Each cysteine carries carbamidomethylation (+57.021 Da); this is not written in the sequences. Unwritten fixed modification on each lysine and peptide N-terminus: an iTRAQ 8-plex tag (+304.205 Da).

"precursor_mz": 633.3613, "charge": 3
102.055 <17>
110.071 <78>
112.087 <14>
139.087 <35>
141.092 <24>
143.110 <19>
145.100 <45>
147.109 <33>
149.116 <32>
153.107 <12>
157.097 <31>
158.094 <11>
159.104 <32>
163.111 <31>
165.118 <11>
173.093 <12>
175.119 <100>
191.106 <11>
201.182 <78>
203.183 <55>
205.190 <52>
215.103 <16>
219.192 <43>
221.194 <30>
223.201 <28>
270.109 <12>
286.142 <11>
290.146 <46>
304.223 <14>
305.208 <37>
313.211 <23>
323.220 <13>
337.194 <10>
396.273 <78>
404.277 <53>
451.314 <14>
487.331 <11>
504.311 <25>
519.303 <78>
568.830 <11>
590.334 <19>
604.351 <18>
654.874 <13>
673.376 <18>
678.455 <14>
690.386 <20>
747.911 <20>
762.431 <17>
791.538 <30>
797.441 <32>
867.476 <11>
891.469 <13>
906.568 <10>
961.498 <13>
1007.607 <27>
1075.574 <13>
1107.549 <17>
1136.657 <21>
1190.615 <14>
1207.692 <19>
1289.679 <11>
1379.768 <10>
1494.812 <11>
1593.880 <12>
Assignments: y1 +R 175.119, y3 +AK 678.455, y4 +L 791.538, y4(2+) 396.273, y5 +D 906.568, y6 +T 1007.607, y6(2+) 504.311, y7 +E 1136.657, y7(2+) 568.830, y8 +A 1207.692, y8(2+) 604.351, y9(2+) +T 654.874, y10 +A 1379.768, y10(2+) 690.386, y11 +D 1494.812, y11(2+) 747.911, b1 +V 404.277, b2 +D 519.303, b3 +A 590.334, b5 +TA 762.431, b6 +E 891.469, b8 +TD 1107.549, y1-NH3 158.094, b4-H2O 673.376, immonium E 102.055, immonium R-NH3 112.087
Plausible peptides:
#1 VDATAETDLAKR (0.99)
PTMs: only the fixed ones | Elemental formula: C67[13C]14H140N22[15N]2O27 | Theoretical neutral mass: 1897.0730 Da | Explained intensity: 41% | Measured neutral mass: 1897.062 Da | Order not fixed by the main ion series: A10-K11

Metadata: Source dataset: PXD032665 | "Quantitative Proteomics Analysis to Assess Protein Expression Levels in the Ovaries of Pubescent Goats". The biological source of the sample is Capra hircus. Conditions of this sample: strain: Anhui white goat; material: ovary; itraq mix: prepubertal and pubertal ovaries. Proteolysis: trypsin. The measurements were made on Q Exactive HF.